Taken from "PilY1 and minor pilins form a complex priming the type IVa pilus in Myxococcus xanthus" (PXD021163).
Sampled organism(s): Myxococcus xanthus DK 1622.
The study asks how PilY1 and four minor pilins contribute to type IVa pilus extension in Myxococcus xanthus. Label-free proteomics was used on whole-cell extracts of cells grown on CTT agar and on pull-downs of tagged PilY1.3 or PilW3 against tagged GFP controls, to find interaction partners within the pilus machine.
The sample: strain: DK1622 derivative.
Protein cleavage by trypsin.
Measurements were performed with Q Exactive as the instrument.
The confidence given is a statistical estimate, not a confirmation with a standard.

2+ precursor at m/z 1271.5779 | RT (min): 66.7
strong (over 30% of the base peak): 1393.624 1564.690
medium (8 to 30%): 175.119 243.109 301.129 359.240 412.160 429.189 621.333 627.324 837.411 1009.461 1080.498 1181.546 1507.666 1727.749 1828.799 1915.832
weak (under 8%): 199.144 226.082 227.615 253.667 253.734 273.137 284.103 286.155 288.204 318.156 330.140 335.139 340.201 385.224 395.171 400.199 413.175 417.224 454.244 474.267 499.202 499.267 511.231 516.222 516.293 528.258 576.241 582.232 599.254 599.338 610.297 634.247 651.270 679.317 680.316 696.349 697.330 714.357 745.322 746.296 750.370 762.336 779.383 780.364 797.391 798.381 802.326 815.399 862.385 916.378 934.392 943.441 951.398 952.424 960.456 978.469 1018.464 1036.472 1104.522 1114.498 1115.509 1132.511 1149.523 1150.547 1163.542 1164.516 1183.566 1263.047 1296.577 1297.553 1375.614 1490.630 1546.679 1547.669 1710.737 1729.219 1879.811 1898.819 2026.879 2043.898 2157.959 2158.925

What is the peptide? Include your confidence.
VVWNQSTYGNPDTAGDSEFDAIR [firm]

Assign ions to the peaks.
y13 1393.624
y15 1564.690
y3 359.240
y7 837.411
y9 1009.461
y11 1181.546
y16 1727.749
y18 1915.832
WN internal 301.129
y17 1828.799
y14 1507.666
y10 1080.498
y1 175.119
WNQ internal 429.189
b5 627.324
y5 621.333
NQ internal 243.109
y4 474.267
VWNQ internal 528.258
y13-H2O 1375.614
b4 499.267
y2 288.204
y12 1296.577
b3 385.224
b5-NH3 610.297
b6-NH3 697.330
b2 199.144
y15-NH3 1547.669
VW internal 286.155
y19 2043.898
b7-H2O 797.391
b10-NH3 1132.511
y19-NH3 2026.879
VWN internal 400.199
b7-NH3 798.381
b8-H2O 960.456
y18-NH3 1898.819
y15-H2O 1546.679
b9-NH3 1018.464
b10 1149.523
b8 978.469
WNQS internal 516.222
WN-CO internal 273.137
y14-NH3 1490.630
b6-H2O 696.349
y16-NH3 1710.737
y11-H2O 1163.542
b7 815.399
b6 714.357
y11-NH3 1164.516
NQS internal 330.140

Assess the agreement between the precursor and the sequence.
The mass error is +0.2 ppm, as the calculated m/z is 1271.5777.

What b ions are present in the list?
b2, b3, b4, b5, b6, b7, b8 and b10.

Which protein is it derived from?
Peptidase M10 metallopeptidase domain-containing protein (MXAN_2677, Q1D8X9), residues 41 to 63.